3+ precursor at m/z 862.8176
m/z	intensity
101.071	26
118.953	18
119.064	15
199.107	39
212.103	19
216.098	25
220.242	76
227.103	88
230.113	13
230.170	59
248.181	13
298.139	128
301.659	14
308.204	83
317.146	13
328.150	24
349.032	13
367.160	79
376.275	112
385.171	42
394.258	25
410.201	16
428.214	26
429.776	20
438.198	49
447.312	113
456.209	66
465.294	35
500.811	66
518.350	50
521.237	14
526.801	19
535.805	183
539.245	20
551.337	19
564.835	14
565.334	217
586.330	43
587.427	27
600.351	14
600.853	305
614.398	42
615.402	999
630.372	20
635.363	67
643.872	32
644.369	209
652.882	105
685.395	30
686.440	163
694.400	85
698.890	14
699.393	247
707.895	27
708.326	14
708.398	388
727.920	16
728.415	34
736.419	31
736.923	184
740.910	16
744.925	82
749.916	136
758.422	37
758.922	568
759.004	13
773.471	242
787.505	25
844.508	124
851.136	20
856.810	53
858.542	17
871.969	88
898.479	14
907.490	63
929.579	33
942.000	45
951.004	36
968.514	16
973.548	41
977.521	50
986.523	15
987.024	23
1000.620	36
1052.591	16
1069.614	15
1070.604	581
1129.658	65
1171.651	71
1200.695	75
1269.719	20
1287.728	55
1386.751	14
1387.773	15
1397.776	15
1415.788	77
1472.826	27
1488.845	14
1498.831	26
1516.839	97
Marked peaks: 376.28 is y1; 447.31 is y2; 518.35 is y3; 615.40 is y4; 308.20 is y4^2+; 686.44 is y5; 773.47 is y6; 844.51 is y7; 973.55 is y8; 1070.60 is y9; 535.81 is y9^2+; 1171.65 is y10; 586.33 is y10^2+; 1386.75 is y12; 587.43 is b1; 787.51 is b3; 394.26 is b3^2+; 858.54 is b4; 429.78 is b4^2+; 929.58 is b5; 465.29 is b5^2+; 1000.62 is b6; 500.81 is b6^2+; 1129.66 is b7; 565.33 is b7^2+; 1200.70 is b8; 600.85 is b8^2+; 1287.73 is b9; 644.37 is b9^2+; 1415.79 is b10; 708.40 is b10^2+; 1516.84 is b11; 758.92 is b11^2+; 871.97 is b13^2+; 907.49 is b14^2+; 951.00 is b15^2+; 986.52 is b16^2+; 1052.59 is y9-H2O; 526.80 is y9-H2O^2+; 1269.72 is b9-H2O; 635.36 is b9-H2O^2+; 1397.78 is b10-H2O; 699.39 is b10-H2O^2+; 1498.83 is b11-H2O; 749.92 is b11-H2O^2+; 898.48 is b14-H2O^2+; 942.00 is b15-H2O^2+; 977.52 is b16-H2O^2+; 1488.85 is a11; 856.81 is parent-H2O^3+; 199.11 is int(TP); 212.10 is int(QT-H2O); 216.10 is int(SQ); 227.10 is int(PE); 230.11 is int(QT); 298.14 is int(PEA); 317.15 is int(SQT); 328.15 is int(TPE); 385.17 is int(PEAS); 456.21 is int(QTPE); 101.07 is immonium Q; 230.17 is whole tag; 987.02 is b16^2+ M+1
Match: (+229.16)-K(+229.16)AEAAAEASQTPEASAPAAK(+229.16), near certain, 99%
Modified residues: a TMT 6/10/11-plex tag on the N-terminus, a TMT 6/10/11-plex tag on K1 and a TMT 6/10/11-plex tag on K20
Calculated monoisotopic mass: 2585.4269 Da
Mass error: +1.6 ppm
Intensity explained: 84%
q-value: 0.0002
Protein: Small ribosomal subunit protein uS2 (rpsB, A0A6P1ZKW0)
Location: 285-304

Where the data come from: Source species: Oceanidesulfovibrio marinus. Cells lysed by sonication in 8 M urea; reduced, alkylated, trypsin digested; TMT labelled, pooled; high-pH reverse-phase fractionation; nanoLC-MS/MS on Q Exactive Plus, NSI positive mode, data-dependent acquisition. Sample conditions: run type: fraction series; strain: CS1; material: cells. Protease used: trypsin. The instrument in this experiment was Q Exactive Plus; ions were fragmented by HCD.